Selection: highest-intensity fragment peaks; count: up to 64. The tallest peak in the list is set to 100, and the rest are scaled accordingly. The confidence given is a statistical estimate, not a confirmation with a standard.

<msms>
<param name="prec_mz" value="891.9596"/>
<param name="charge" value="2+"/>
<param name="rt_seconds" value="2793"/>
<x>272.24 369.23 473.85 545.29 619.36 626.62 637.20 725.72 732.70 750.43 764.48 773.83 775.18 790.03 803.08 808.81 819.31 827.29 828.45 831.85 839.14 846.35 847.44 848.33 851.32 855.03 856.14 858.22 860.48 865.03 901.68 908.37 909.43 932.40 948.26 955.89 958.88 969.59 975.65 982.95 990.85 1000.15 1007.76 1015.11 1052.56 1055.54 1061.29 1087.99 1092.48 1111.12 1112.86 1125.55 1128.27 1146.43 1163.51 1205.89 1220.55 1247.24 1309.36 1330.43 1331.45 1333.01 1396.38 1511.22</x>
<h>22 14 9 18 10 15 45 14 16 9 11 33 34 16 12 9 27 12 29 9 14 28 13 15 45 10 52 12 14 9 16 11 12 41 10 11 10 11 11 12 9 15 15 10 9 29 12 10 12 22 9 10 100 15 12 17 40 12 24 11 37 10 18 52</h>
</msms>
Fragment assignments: 545.29 (b5-H2O); 637.20 (y5); 750.43 (y6); 790.03 (y14²⁺); 819.31 (b7); 851.32 (y7); 932.40 (b8); 1092.48 (y9); 1146.43 (b10); 1220.55 (y10)
Assignment: (+57.02)-FTGSIQQLTIYSDPR
Certainty: strong
Other possibilities: -
Modifications: carbamidomethylation on the N-terminus
Molecular formula: C79H123N21O26
Monoisotopic mass: 1781.8948 Da
Mass error: +5.5 ppm
Explained intensity: 22%
From protein: Collagen alpha-1(XV) chain (Col15a1, O35206)
Position in protein: 215-229
Protein's organism: Mus musculus
Precursor neutral mass: 1781.905 Da
Stretches of unproven order: T2-I5, Y11-R15

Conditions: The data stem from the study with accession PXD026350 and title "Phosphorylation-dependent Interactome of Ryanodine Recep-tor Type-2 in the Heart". Sampled organism(s): Mus musculus. Conditions of this sample: material: heart ventricle lysate. The proteins had been digested by trypsin. Measured on LTQ Orbitrap Discovery (CID). Fragments were measured at unit resolution, so match them within 0.5 m/z.